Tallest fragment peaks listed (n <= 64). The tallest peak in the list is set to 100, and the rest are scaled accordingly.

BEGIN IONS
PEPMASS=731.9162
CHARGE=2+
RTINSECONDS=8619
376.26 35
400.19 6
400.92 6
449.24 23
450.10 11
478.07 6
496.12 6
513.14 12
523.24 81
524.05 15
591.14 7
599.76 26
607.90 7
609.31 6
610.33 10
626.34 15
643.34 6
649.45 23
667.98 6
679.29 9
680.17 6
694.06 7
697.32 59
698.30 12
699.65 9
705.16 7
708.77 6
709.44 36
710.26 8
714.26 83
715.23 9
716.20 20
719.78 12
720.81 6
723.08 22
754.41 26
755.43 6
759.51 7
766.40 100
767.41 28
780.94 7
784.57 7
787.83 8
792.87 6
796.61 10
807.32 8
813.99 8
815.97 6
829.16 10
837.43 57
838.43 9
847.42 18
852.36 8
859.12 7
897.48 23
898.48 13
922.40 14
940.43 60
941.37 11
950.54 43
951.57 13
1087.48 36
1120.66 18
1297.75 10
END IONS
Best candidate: DQVGILAGWFK(tmt) (0.99)
Mods: a TMT 6/10/11-plex tag on K11; Chemical formula: C67[13C]4H108N15[15N]O17; Monoisotopic mass: 1461.8183 Da; Matched intensity: 63%; Cleavages seen: 9 of 10; Protein match: Protein Smaug homolog 2 (SAMD4B, Q5PRF9); Taxon: Homo sapiens; Order not fixed by the main ion series: D1-Q2
Fragment matches: 376.26 (y1), 523.24 (y2), 709.44 (y3), 766.40 (y4), 837.43 (y5), 950.54 (y6), 1120.66 (y8), 610.33 (y9²⁺), 400.19 (b4), 513.14 (b5), 626.34 (b6), 697.32 (b7), 754.41 (b8), 940.43 (b9), 1087.48 (b10), 496.12 (b5-NH3), 609.31 (b6-NH3), 679.29 (b7-H2O), 922.40 (b9-H2O), 723.08 (parent-H2O²⁺), 524.05 (y2+i), 698.30 (b7+i), 710.26 (y3+i), 755.43 (b8+i), 767.41 (y4+i), 838.43 (y5+i), 941.37 (b9+i), 951.57 (y6+i)

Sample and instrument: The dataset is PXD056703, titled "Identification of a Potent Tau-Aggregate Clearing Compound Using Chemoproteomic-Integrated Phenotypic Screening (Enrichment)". Sample origin: Homo sapiens. Experimental condition: strain: SH-SY5Y; material: cell lysate; extract: streptavidin enrichment of probe-labelled proteins. Proteolytic enzyme: trypsin. MS/MS on Orbitrap Fusion Lumos, fragmentation by CID. Low-resolution MS/MS; allow 0.5 m/z on fragment masses.